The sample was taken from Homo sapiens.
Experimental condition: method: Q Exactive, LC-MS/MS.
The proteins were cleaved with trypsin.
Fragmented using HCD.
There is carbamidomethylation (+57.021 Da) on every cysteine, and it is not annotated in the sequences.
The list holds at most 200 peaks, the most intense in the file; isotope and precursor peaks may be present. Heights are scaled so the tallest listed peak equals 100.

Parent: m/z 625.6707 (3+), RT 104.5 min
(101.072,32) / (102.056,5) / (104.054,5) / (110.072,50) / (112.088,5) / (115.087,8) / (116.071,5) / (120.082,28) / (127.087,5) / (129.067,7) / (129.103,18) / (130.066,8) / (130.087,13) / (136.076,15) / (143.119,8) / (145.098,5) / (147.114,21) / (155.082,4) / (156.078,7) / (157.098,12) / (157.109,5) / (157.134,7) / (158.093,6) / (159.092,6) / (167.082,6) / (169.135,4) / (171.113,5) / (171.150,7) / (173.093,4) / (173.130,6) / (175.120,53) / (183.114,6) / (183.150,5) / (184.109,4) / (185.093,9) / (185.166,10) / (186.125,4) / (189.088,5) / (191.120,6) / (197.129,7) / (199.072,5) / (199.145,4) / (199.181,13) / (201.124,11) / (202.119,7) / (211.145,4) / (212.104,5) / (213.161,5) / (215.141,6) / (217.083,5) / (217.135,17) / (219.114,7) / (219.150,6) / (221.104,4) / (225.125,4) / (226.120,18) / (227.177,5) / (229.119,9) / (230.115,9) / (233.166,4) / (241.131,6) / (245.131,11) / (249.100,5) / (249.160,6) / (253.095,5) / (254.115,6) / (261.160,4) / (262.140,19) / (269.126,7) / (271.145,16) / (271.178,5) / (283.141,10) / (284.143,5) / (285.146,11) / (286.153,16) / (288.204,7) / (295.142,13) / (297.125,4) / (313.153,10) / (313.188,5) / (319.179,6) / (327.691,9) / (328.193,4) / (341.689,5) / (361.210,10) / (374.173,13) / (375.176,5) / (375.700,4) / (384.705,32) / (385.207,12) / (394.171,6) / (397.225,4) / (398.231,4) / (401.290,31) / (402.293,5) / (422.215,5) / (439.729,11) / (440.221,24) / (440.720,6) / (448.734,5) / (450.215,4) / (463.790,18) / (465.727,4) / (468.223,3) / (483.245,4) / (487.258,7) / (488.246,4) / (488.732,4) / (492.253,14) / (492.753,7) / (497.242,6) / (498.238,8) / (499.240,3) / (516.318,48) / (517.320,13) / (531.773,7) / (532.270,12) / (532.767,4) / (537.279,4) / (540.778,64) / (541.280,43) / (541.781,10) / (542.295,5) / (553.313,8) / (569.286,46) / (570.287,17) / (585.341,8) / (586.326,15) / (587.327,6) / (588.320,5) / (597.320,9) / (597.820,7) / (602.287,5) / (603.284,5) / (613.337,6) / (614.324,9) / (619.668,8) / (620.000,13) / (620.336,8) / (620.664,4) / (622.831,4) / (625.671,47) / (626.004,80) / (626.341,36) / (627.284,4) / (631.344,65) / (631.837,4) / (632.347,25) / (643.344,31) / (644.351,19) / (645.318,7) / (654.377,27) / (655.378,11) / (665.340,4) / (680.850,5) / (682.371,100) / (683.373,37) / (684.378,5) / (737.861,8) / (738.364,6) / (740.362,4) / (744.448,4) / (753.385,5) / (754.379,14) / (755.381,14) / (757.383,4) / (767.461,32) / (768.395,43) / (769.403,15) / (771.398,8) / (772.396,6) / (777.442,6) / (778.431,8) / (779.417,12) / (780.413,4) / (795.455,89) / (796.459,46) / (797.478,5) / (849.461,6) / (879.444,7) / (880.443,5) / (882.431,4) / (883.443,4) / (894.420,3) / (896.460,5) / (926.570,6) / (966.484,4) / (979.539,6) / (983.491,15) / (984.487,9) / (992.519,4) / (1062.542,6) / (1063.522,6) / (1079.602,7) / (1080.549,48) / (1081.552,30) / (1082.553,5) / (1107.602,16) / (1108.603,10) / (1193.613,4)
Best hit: REPWLLPSQHN[+0.9840]DIIR (99%)
Modified residues: deamidation on N11
Monoisotopic mass: 1873.9799 Da
Mass error: +5.5 ppm
Explained intensity: 65%
Cleavages seen: 12 of 14
Species: Homo sapiens
Fragment assignments: 175.120: y1, 288.204: y2, 401.290: y3, 516.318: y4, 631.344: y5, 384.705: y6++, 896.460: y7, 448.734: y7++, 983.491: y8, 492.253: y8++, 1080.549: y9, 540.778: y9++, 597.320: y10++, 286.153: b2, 569.286: b4, 285.146: b4++, 682.371: b5, 341.689: b5++, 795.455: b6, 979.539: b8, 1107.602: b9, 622.831: b10++, 737.861: b12++, 157.109: y1-H2O, 158.093: y1-NH3, 271.178: y2-NH3, 613.337: y5-H2O, 375.700: y6-H2O++, 879.444: y7-NH3, 439.729: y7-H2O++, 440.221: y7-NH3++, 483.245: y8-H2O++, 1062.542: y9-H2O, 1063.522: y9-NH3, 531.773: y9-H2O++, 532.270: y9-NH3++, 588.320: y10-H2O++, 269.126: b2-NH3, 665.340: b5-NH3, 777.442: b6-H2O, 778.431: b6-NH3, 654.377: a5, 767.461: a6, 1079.602: a9, 619.668: precursor-H2O+++, 620.000: precursor-NH3+++, 625.671: precursor+++, 157.098: int PS-CO, 167.082: int PS-H2O, 183.150: int LP-CO, 185.093: int PS, 199.181: int LL-CO, 201.124: int DI-CO, 211.145: int LP, 227.177: int LL, 229.119: int DI, 253.095: int HN[+0.9840], 284.143: int PW, 295.142: int PSQ-H2O, 313.153: int PSQ, 397.225: int PWL, 450.215: int PSQH, 101.072: immonium Q, 102.056: immonium E, 110.072: immonium H, 112.088: immonium R-NH3, 159.092: immonium W, 385.207: y6++ 13C, 402.293: y3 13C, 440.720: y7-NH3++ 13C, 492.753: y8++ 13C, 517.320: y4 13C, 532.767: y9-NH3++ 13C, 541.280: y9++ 13C, 541.781: y9++ 13C2, 570.287: b4 13C, 597.820: y10++ 13C, 620.336: precursor-NH3+++ 13C, 626.004: precursor+++ 13C, 626.341: precursor+++ 13C2, 632.347: y5 13C, 655.378: a5 13C, 683.373: b5 13C, 684.378: b5 13C2, 738.364: b12++ 13C, 796.459: b6 13C, 880.443: y7-NH3 13C, 984.487: y8 13C, 1081.552: y9 13C, 1082.553: y9 13C2, 1108.603: b9 13C